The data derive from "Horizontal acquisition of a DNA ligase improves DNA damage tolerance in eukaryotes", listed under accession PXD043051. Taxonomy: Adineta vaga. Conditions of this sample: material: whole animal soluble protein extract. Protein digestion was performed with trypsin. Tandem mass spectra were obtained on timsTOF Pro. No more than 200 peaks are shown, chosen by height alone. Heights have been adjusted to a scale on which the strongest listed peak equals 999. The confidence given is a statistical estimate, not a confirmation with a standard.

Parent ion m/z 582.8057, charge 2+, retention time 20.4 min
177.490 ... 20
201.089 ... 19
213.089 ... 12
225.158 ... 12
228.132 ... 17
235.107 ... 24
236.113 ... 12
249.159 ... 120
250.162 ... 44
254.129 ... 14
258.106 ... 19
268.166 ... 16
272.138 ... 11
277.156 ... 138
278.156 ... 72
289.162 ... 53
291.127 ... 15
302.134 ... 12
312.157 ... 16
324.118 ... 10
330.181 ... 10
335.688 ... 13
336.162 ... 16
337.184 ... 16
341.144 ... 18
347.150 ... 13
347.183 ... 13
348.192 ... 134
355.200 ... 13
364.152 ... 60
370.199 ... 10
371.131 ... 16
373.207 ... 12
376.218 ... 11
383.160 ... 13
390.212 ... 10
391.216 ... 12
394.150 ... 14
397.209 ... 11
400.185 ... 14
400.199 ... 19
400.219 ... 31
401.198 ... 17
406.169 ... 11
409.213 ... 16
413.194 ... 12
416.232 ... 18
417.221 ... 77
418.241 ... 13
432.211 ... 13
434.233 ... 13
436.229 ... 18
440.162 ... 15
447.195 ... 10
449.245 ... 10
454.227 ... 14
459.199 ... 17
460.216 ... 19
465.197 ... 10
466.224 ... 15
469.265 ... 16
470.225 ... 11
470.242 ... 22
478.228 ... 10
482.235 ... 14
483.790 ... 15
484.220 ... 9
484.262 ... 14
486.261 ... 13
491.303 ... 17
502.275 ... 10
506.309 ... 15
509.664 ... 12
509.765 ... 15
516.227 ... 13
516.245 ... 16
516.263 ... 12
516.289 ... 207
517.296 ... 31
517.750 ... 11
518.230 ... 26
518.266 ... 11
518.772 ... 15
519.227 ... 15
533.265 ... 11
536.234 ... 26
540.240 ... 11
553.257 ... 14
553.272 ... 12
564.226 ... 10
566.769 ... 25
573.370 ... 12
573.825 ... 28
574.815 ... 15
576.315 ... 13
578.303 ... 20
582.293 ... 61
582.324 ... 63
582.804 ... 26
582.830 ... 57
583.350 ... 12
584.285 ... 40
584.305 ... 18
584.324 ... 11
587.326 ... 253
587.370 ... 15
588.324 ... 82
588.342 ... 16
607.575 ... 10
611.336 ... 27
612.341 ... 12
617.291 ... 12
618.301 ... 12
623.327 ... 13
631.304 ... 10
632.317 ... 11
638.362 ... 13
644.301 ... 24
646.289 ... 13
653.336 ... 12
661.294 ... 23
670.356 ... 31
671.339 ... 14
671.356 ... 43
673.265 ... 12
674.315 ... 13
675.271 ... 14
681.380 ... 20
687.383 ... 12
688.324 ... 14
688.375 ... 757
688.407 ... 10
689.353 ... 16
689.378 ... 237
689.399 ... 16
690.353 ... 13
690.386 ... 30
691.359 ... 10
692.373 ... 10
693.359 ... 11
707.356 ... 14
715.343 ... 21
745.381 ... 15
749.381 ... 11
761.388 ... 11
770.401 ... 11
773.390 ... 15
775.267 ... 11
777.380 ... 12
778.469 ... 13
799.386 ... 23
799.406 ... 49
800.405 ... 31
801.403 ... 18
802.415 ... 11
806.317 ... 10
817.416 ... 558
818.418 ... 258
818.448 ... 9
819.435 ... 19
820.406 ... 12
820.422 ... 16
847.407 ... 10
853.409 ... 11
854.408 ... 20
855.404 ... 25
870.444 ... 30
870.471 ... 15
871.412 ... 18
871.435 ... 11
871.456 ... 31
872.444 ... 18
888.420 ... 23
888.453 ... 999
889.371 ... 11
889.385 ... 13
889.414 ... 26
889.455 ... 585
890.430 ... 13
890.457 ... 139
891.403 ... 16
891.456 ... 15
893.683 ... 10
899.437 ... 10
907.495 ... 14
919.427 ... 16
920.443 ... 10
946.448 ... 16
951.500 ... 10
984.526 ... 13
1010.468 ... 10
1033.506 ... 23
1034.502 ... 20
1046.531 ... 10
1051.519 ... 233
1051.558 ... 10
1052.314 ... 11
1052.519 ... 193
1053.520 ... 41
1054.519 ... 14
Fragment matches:
201.089: int(AE)
228.132: int(VQ)
235.107: int(YA)
249.159: a2
250.162: a2 M+1
272.138: y2-NH3
277.156: b2
289.162: y2
302.134: int(AET)
330.181: b3-H2O
335.688: y6-H2O 2+
348.192: b3
364.152: int(YAE)
400.219: int(TAVQ)
409.213: y7 2+
417.221: y3
465.197: int(YAET)
516.289: y4
517.296: y4 M+1
517.750: y9-NH3 2+
582.804: precursor 2+
587.326: y5
631.304: b6-H2O
688.375: y6
689.378: y6 M+1
690.386: y6 M+2
799.406: y7-H2O
800.405: y7-H2O M+1
801.403: y7-H2O M+2
817.416: y7
818.418: y7 M+1
870.444: y8-H2O
871.435: y8-NH3
888.453: y8
1033.506: y9-H2O
1034.502: y9-H2O M+1
1051.519: y9
1052.519: y9 M+1
1053.520: y9 M+2
1054.519: y9 M+3
Shortlist:
1. IYAETAVQNR (99%)
PTMs: none | Formula: C50H81N15O17 | Theoretical neutral mass: 1163.5935 Da | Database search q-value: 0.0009 | Observed mass: 1163.597 Da